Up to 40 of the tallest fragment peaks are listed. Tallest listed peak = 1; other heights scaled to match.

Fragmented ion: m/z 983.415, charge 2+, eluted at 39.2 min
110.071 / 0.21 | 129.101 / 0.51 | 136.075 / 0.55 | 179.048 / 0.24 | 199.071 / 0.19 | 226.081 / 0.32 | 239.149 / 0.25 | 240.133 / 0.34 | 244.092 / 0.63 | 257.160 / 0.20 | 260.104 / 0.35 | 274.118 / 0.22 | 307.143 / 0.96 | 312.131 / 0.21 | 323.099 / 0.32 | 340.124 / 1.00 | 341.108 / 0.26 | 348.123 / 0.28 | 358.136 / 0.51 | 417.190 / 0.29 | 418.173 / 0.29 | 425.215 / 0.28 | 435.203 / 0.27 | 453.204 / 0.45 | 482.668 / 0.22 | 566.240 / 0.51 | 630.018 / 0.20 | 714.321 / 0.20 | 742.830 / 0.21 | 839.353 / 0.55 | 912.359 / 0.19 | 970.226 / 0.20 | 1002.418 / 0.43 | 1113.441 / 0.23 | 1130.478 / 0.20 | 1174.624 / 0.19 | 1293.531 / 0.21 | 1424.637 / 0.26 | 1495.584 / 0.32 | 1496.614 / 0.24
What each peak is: 136.08 is imm(Y) | 179.05 is y1 | 226.08 is b2-H2O | 244.09 is b2 | 257.16 is internal QK | 260.10 is internal MQ | 274.12 is internal SW | 307.14 is y2 | 340.12 is b3-H2O | 341.11 is b3-NH3 | 358.14 is b3 | 417.19 is y3-H2O | 418.17 is y3-NH3 | 435.20 is y3 | 453.20 is b4-H2O | 566.24 is y4 | 839.35 is y6 | 1002.42 is y7 | 1113.44 is y8-NH3 | 1130.48 is y8 | 1293.53 is y9 | 1495.58 is y11
Leading candidate: ENNLSDYQYSWMQKC[+57.0215]
Match confidence: 90%
Competing matches: n/a
Mods: carbamidomethylation on C15 | Chemical formula: C84H120N22O29S2 | Matched intensity: 67% | Cleavages seen: 11 of 14 | Neutral mass: 1964.815 Da | Order taken from the database: E1-N2, S5-D6, S10-W11

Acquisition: Note that fragmentation was by HCD. The sample consists of synthetic peptides.